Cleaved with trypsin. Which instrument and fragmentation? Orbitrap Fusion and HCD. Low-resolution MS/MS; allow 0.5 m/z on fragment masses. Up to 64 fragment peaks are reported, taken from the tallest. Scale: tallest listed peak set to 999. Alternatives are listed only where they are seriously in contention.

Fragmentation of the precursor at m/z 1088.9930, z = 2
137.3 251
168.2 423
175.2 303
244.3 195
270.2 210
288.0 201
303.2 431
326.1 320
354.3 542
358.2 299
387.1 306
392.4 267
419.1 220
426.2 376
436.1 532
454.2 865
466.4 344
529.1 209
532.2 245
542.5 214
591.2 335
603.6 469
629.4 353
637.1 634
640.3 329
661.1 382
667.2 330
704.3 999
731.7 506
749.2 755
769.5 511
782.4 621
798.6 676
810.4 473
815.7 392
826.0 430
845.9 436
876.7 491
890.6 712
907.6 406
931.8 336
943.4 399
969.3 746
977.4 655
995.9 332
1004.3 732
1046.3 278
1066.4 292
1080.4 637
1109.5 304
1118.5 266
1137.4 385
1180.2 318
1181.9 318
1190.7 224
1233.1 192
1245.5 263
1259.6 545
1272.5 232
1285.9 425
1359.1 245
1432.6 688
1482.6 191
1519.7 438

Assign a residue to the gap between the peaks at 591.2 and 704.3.
Difference 113.1, in line with leucine or isoleucine (L/I) (residue mass 113.1).

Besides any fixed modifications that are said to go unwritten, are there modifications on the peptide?
Yes, report trioxidation on C19.

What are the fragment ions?
* 303.2 = y2 +RK
* 454.2 = y3 +C[Trioxidation]
* 591.2 = y4 +H
* 704.3 = y5 +L
* 1004.3 = y9
* 1432.6 = y13
* 1519.7 = y14 +S
* 244.3 = b3 +AAT
* 436.1 = y3-H2O
* 640.3 = b7-H2O

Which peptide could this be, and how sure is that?
AATGEEVSAEDLGGADLHC[Trioxidation]RK (prob. 0.85); none of these (prob. 0.15)